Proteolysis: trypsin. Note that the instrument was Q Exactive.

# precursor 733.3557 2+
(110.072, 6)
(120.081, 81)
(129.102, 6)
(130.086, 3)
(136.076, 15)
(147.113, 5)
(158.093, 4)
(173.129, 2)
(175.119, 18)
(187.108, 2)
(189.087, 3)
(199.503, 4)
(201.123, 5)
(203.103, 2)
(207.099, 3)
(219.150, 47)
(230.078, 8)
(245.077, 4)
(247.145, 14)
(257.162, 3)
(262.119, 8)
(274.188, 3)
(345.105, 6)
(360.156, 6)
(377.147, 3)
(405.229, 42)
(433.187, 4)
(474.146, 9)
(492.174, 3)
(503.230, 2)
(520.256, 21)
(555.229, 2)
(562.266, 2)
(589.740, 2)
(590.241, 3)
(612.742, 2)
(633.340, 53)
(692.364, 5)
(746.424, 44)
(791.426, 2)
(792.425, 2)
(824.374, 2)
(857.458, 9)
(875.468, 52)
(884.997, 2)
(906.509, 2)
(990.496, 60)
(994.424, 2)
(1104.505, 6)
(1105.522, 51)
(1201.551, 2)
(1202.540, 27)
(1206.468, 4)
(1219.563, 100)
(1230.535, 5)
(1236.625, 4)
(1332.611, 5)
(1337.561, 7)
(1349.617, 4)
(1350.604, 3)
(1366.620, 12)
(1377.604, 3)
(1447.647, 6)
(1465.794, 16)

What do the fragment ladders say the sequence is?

Precursor: m/z 733.3557; charge: 2+; neutral mass: 1464.697 Da.

We read the y series from the C-terminus, starting from water plus a proton (19.018):
y1 175.119: +156.101 = R
y2 274.188: +99.069 = V
y3 405.229: +131.041 = M
y4 520.256: +115.027 = D
y5 633.340: +113.084 = L/I
y6 746.424: +113.084 = L/I
y7 875.468: +129.044 = E
y8 990.496: +115.028 = D
y9 1105.522: +115.026 = D
y10 1219.563: +114.041 = N
The whole peptide (MH+) lies 246.14 above the last y ion, matching a gap that may be F + V (this step gives no order)

From these steps alone: <246.14>NDDELLDMVR. L stands for leucine or isoleucine, which have the same mass.

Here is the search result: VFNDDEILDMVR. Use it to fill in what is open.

VF accounts for the 246.14 gap (calc. 246.137).
The peptide's calculated mass is 1464.692 Da.

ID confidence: 0.99
Matched peaks:
1219.563  y10
120.081  imm(F)
990.496  y8
633.340  y5
875.468  y7
1105.522  y9
219.150  a2
746.424  y6
405.229  y3
1202.540  y10-NH3
520.256  y4
175.119  y1
247.145  b2
857.458  y7-H2O
474.146  int(NDDE)
230.078  int(ND)
262.119  int(FN)
360.156  int(LDM)
345.105  int(NDD)
158.093  y1-NH3
245.077  int(DE)
1349.617  y11-NH3
274.188  y2
377.147  int(FND)
492.174  int(FNDD)
257.162  y2-NH3
1201.551  y10-H2O
503.230  y4-NH3